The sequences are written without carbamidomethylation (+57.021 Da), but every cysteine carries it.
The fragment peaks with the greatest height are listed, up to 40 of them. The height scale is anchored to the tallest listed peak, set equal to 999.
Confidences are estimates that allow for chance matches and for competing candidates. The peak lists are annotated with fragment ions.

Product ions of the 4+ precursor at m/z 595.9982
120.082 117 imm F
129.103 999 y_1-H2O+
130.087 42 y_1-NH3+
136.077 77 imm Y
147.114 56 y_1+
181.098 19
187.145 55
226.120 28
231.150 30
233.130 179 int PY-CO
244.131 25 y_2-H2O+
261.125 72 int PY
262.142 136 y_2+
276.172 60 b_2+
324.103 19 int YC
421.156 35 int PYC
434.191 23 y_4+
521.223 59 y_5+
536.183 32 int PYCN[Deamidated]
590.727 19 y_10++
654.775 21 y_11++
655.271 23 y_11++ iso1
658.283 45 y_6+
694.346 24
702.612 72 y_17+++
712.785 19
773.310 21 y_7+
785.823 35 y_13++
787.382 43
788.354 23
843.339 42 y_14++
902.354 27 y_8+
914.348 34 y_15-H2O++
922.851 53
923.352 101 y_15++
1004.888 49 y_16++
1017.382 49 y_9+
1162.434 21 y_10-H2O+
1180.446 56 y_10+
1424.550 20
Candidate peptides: {"FKPYCN[Deamidated]FDKYDEDHSGDDK": "95%"}
PTMs: deamidation on N6
Chemical formula: C104H141N25O38S
Calculated monoisotopic mass: 2379.9590 Da
Matched intensity: 89%
Stretches of unproven order: F1-K2, F7-D8, G16-D17

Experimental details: The proteins underwent trypsin digestion. Spectra from Orbitrap Exploris 480, fragmentation method HCD.